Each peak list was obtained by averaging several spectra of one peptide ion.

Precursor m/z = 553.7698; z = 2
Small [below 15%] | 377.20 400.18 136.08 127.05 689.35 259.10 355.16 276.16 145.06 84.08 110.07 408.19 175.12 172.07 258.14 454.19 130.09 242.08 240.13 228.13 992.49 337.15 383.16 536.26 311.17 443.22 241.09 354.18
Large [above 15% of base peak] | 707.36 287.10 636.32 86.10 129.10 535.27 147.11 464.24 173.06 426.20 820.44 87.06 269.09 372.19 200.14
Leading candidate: N(+0.98)GNLATASTEK [more likely than not, 70%]; else NGN(+0.98)LATASTEK [less likely, 25%]
Localization is not certain.
From protein: Hydrogenase-1 large chain (hyaB, P0ACD8)
Peak assignments (best match): 147.11 y1+, 276.16 y2+, 377.20 y3+, 464.24 y4+, 535.27 y5+, 636.32 y6+, 707.36 y7+, 820.44 y8+, 173.06 b2+, 287.10 b3+, 400.18 b4+, 129.10 y1-H2O+, 130.09 y1-NH3+, 258.14 y2-H2O+, 689.35 y7-H2O+, 269.09 b3-H2O+, 383.16 b4-NH3+, 454.19 b5-NH3+, 145.06 a2+, 259.10 a3+, 372.19 a4+, 172.07 int(GN), 200.14 int(NL-CO), 228.13 int(NL), 84.08 Imm-K-NH3, 86.10 Imm-L/I, 87.06 Imm-N

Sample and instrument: In terms of species, the sample is from Escherichia coli. Method used for fragmentation: HCD.